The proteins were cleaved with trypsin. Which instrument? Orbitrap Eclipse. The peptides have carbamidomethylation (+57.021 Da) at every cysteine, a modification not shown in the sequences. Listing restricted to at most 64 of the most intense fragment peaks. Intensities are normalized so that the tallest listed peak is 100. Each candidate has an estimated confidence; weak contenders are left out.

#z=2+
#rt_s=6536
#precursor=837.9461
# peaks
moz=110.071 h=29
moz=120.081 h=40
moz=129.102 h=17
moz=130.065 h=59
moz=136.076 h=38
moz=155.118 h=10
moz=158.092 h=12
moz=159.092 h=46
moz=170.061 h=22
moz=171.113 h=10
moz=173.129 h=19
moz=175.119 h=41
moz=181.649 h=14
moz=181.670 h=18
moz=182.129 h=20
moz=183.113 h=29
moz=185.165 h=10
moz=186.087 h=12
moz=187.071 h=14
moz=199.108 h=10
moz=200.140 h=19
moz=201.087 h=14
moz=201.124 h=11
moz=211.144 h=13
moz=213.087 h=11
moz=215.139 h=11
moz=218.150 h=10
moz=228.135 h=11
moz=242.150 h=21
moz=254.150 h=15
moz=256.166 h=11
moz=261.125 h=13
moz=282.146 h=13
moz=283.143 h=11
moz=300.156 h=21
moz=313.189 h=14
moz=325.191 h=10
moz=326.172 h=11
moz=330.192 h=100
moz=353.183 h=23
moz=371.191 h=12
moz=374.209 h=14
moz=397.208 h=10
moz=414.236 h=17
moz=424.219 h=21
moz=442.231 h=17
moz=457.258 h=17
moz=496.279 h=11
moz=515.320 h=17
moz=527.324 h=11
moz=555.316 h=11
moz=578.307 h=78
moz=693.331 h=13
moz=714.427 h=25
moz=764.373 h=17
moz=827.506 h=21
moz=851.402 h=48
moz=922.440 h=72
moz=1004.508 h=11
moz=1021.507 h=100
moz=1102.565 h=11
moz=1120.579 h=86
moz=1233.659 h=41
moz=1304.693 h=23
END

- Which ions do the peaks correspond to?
  175.119 [y_1 +R] | 578.307 [y_5] | 693.331 [y_6 +D] | 764.373 [y_7 +A] | 851.402 [y_8 +S] | 922.440 [y_9 +A] | 1021.507 [y_10 +V] | 1120.579 [y_11 +V] | 1233.659 [y_12 +L] | 1304.693 [y_13 +A] | 187.071 [b_2 +EG] | 300.156 [b_3 +L] | 371.191 [b_4 +A] | 442.231 [b_5 +A] | 555.316 [b_6 +L] | 158.092 [y_1-NH3] | 1102.565 [y_11-H2O] | 282.146 [b_3-H2O] | 353.183 [b_4-H2O] | 424.219 [b_5-H2O] | 414.236 [a_5] | 171.113 [internal-GL] | 186.087 [internal-GQ] | 242.150 [internal-GLA] | 256.166 [internal-LAA] | 313.189 [internal-GLAA] | 120.081 [Imm-F]

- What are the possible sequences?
  EGLAALVVASADGQAFR
Assignment confidence: 0.99
Other candidates: none in contention

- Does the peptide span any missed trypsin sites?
  No.

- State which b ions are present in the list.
  b2, b3, b4, b5 and b6.